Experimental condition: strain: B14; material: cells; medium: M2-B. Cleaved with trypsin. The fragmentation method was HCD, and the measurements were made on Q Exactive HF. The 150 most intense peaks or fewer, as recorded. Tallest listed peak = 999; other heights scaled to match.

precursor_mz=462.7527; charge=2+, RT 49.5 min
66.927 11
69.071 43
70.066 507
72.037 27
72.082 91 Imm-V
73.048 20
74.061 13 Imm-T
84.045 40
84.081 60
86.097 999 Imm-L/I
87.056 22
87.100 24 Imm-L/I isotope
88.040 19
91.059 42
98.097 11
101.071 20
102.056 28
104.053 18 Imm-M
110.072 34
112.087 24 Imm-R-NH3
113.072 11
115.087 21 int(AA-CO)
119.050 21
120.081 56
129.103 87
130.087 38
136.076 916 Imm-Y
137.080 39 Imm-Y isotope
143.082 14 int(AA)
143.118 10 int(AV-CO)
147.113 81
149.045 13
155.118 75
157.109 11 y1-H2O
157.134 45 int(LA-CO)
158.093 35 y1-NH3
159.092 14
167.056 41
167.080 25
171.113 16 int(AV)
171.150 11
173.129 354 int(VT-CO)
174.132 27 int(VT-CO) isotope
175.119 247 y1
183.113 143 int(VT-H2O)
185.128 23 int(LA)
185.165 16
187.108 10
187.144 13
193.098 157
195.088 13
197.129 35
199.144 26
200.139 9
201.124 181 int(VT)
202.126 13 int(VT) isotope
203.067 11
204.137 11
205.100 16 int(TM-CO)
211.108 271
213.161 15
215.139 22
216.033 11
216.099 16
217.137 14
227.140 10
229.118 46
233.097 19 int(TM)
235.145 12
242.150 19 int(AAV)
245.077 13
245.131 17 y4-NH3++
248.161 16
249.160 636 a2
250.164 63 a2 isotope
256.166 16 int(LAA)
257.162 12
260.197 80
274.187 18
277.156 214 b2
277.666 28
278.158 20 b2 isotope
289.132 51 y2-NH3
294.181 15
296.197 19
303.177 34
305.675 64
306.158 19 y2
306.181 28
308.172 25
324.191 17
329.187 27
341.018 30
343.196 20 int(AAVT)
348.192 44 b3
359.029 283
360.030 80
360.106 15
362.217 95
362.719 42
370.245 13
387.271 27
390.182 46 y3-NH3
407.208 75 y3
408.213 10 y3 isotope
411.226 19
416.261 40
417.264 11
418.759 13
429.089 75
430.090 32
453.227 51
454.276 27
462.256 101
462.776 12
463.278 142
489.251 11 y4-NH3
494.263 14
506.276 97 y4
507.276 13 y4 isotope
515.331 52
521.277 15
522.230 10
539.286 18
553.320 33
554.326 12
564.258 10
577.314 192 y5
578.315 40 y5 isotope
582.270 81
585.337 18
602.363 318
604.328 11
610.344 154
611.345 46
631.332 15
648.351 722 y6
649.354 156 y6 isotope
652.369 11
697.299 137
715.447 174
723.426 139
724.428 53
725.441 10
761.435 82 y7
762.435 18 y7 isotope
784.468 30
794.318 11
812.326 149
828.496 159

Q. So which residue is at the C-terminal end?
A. Arginine [R].

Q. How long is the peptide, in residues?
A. It has 8 residues.

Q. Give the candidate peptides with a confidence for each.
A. YLAAVTMR - near certain